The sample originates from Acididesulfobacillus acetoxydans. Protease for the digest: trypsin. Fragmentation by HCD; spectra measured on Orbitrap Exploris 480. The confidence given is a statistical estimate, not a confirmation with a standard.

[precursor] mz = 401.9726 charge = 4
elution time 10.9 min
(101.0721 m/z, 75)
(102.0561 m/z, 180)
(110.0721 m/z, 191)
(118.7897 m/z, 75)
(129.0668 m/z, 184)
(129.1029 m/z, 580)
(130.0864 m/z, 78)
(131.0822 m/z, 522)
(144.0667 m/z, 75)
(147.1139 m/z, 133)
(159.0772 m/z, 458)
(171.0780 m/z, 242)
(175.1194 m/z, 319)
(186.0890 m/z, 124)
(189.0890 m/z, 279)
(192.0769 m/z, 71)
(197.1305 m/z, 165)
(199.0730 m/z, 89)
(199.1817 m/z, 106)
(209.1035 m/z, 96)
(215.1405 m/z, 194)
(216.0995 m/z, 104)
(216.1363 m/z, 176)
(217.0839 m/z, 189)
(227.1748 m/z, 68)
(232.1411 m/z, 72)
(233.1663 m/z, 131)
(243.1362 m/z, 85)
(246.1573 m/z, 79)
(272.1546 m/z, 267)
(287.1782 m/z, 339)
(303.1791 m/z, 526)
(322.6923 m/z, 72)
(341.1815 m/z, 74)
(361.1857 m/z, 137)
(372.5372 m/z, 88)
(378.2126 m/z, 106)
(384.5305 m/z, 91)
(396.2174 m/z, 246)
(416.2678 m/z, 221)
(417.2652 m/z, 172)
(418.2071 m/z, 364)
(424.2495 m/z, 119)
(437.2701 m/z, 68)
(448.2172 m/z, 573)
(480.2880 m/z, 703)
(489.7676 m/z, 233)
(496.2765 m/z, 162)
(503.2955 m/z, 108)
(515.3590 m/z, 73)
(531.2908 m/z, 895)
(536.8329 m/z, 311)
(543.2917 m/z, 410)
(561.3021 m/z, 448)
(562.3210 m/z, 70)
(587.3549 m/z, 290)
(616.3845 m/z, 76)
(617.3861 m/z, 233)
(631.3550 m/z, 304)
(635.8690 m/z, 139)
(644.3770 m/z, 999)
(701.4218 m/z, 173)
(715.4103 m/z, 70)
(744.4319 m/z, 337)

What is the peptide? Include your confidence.
TDTNTLSKIQEKAR
ID confidence: almost certain, 99%

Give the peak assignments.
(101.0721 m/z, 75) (immonium Q)
(102.0561 m/z, 180) (immonium E)
(110.0721 m/z, 191) (unassigned)
(118.7897 m/z, 75) (unassigned)
(129.0668 m/z, 184) (unassigned)
(129.1029 m/z, 580) (unassigned)
(130.0864 m/z, 78) (unassigned)
(131.0822 m/z, 522) (unassigned)
(144.0667 m/z, 75) (unassigned)
(147.1139 m/z, 133) (unassigned)
(159.0772 m/z, 458) (unassigned)
(171.0780 m/z, 242) (unassigned)
(175.1194 m/z, 319) (y1)
(186.0890 m/z, 124) (unassigned)
(189.0890 m/z, 279) (a2)
(192.0769 m/z, 71) (unassigned)
(197.1305 m/z, 165) (unassigned)
(199.0730 m/z, 89) (b2-H2O)
(199.1817 m/z, 106) (unassigned)
(209.1035 m/z, 96) (unassigned)
(215.1405 m/z, 194) (unassigned)
(216.0995 m/z, 104) (unassigned)
(216.1363 m/z, 176) (unassigned)
(217.0839 m/z, 189) (b2)
(227.1748 m/z, 68) (unassigned)
(232.1411 m/z, 72) (unassigned)
(233.1663 m/z, 131) (unassigned)
(243.1362 m/z, 85) (unassigned)
(246.1573 m/z, 79) (y2)
(272.1546 m/z, 267) (unassigned)
(287.1782 m/z, 339) (unassigned)
(303.1791 m/z, 526) (unassigned)
(322.6923 m/z, 72) (y11++++)
(341.1815 m/z, 74) (unassigned)
(361.1857 m/z, 137) (unassigned)
(372.5372 m/z, 88) (unassigned)
(378.2126 m/z, 106) (unassigned)
(384.5305 m/z, 91) (unassigned)
(396.2174 m/z, 246) (unassigned)
(416.2678 m/z, 221) (unassigned)
(417.2652 m/z, 172) (unassigned)
(418.2071 m/z, 364) (unassigned)
(424.2495 m/z, 119) (unassigned)
(437.2701 m/z, 68) (unassigned)
(448.2172 m/z, 573) (unassigned)
(480.2880 m/z, 703) (y8++)
(489.7676 m/z, 233) (unassigned)
(496.2765 m/z, 162) (unassigned)
(503.2955 m/z, 108) (y4)
(515.3590 m/z, 73) (unassigned)
(531.2908 m/z, 895) (unassigned)
(536.8329 m/z, 311) (y9++)
(543.2917 m/z, 410) (unassigned)
(561.3021 m/z, 448) (unassigned)
(562.3210 m/z, 70) (unassigned)
(587.3549 m/z, 290) (y10++)
(616.3845 m/z, 76) (unassigned)
(617.3861 m/z, 233) (unassigned)
(631.3550 m/z, 304) (y5)
(635.8690 m/z, 139) (y11-NH3++)
(644.3770 m/z, 999) (y11++)
(701.4218 m/z, 173) (unassigned)
(715.4103 m/z, 70) (unassigned)
(744.4319 m/z, 337) (unassigned)